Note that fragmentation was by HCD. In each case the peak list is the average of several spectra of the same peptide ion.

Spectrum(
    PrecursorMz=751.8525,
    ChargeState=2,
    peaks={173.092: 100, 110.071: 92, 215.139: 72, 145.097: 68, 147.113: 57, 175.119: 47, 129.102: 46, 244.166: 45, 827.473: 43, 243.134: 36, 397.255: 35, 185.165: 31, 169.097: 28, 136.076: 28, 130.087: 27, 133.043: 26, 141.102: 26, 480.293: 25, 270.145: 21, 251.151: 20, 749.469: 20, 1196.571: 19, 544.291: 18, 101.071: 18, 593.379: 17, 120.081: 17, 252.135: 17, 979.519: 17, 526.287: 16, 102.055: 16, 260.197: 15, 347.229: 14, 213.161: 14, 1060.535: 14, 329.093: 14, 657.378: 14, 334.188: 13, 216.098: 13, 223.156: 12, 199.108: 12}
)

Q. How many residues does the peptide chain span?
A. The peptide has 13 residues.

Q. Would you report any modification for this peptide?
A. Yes (carbamidomethylation on C4 and oxidation on M10).

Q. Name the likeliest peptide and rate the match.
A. IEGC[+57.0215]DDGVIM[+15.9949]HLK (prob. 99%)

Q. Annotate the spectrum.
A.
- y1, 147.11
- y2, 260.20
- y3, 397.26
- y4, 544.29
- y5, 657.38
- b2, 243.13
- y1-18, 129.10
- y1-17, 130.09
- y4-64, 480.29
- y4-18, 526.29
- y5-64, 593.38
- y7-64, 749.47
- y9-64, 979.52
- y11-64, 1196.57
- a2, 215.14
- imm(E), 102.06
- imm(H), 110.07
- imm(C(cam)), 133.04

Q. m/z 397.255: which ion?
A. The annotation at m/z 397.255 is y3, which stands for the last 3 residues (HLK), charge 1+.

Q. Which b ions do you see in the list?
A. b2.

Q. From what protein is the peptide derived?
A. Soluble pyridine nucleotide transhydrogenase (sthA, P27306), residues 243 to 255.

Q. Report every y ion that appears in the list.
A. y1, y2, y3, y4 and y5.